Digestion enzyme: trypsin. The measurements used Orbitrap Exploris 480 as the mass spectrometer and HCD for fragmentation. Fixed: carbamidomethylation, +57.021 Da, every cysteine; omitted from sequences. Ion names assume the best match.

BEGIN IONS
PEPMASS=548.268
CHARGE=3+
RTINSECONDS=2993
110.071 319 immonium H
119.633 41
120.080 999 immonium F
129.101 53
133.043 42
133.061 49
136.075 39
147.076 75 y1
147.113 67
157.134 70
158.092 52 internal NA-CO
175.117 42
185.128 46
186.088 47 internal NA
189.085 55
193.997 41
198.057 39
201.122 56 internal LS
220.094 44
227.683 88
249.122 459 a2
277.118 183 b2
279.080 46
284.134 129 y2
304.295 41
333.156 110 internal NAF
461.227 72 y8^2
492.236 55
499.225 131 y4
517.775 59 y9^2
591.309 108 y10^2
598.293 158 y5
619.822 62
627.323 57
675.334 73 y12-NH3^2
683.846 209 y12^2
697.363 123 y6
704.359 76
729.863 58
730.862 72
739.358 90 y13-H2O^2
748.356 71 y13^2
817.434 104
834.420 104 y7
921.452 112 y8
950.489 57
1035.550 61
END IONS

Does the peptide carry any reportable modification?
Modifications to report: none.

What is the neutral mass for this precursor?
That works out to 1641.782 Da: (m/z − 1.00728) × 3.

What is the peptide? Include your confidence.
FENAFLSHVVSQHQ, 99%

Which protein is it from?
ATP synthase F(1) complex subunit alpha, mitochondrial (ATP5F1A, P25705), residues 507 to 520.

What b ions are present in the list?
b2.

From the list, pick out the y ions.
y1, y2, y4, y5, y6, y7, y8, y9, y10, y12 and y13.

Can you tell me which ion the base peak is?
m/z 120.080 is due to immonium F, that is, the immonium ion of phenylalanine.